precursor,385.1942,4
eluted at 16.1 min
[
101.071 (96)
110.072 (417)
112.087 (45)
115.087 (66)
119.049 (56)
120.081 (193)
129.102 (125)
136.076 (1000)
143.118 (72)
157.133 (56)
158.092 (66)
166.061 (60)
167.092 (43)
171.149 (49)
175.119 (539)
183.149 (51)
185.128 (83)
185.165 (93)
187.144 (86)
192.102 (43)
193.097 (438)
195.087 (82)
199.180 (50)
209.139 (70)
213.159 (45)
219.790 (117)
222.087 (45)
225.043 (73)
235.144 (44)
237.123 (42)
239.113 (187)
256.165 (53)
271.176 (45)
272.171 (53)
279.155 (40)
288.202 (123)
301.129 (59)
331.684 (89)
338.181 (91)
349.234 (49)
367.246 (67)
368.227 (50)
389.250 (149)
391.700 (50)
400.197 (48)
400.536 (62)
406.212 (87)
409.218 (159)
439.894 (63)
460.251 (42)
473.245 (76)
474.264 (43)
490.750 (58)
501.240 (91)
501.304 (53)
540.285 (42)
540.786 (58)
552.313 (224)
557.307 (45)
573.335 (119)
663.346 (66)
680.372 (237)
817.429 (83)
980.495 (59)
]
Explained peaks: 101.071 -> imm Q; 110.072 -> imm H; 112.087 -> imm R-17; 136.076 -> imm Y; 158.092 -> y1-17; 175.119 -> y1; 193.097 -> a2; 239.113 -> TH internal; 271.176 -> y2-17; 288.202 -> y2; 301.129 -> YH internal; 331.684 -> y5-18^2+; 338.181 -> THV internal; 389.250 -> y3; 400.197 -> HVY internal; 406.212 -> y9^3+; 409.218 -> y6^2+; 439.894 -> y10^3+; 490.750 -> y7^2+; 540.285 -> y8^2+; 552.313 -> y4; 663.346 -> y5-17; 680.372 -> y5; 817.429 -> y6; 980.495 -> y7
Suggested sequence: GYTHVYHQYTIR, probability 99%
Formula: C71H100N20O19; Precursor error: +0.2 ppm; Cleavages seen: 10 of 11; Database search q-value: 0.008

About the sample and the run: Experimental condition: organism: Homo sapiens; material: ancient dental calculus; protein fraction: insoluble (GuHCl). Cleavage enzyme: trypsin.